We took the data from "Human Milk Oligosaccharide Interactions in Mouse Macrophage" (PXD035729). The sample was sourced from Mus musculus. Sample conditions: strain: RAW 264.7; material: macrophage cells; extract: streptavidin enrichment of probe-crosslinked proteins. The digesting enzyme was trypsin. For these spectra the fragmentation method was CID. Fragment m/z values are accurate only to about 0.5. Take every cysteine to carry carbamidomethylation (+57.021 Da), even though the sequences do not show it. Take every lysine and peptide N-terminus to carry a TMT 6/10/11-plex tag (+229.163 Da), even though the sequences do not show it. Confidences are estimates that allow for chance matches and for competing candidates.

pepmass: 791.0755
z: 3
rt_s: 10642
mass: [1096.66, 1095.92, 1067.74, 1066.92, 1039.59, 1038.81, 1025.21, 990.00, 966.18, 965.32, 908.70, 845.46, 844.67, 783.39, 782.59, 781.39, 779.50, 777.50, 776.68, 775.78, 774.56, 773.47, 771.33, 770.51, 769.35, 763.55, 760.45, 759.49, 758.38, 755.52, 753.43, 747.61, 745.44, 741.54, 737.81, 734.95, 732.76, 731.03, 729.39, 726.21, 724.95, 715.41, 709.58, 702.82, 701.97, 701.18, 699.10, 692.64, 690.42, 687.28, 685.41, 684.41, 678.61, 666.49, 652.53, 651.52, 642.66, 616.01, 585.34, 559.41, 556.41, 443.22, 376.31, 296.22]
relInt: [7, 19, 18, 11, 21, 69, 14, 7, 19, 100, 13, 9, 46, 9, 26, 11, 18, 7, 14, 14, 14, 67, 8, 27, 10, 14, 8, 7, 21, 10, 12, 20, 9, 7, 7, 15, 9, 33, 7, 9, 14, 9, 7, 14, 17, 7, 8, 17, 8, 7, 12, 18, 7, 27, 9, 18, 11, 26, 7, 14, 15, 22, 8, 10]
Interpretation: AFAGDIANQLATDAVQIFGGY
Assignment confidence: 0.90
Backbone bonds with an ion: 8 of 20
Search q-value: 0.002
Protein: Medium-chain specific acyl-CoA dehydrogenase, mitochondrial (Acadm, P45952)
Protein positions: 359-379
Specificity: one end was not made by the enzyme
Explained peaks:
- b17^2+, 965.32
- b18^2+, 1038.81
- b15^2+, 844.67
- b10^2+, 616.01
- y4, 443.22
- b20^2+, 1095.92
- y6, 684.41
- b11^2+, 651.52
- b12^2+, 701.97
- y5, 556.41
- b16^2+, 908.70
- y3, 296.22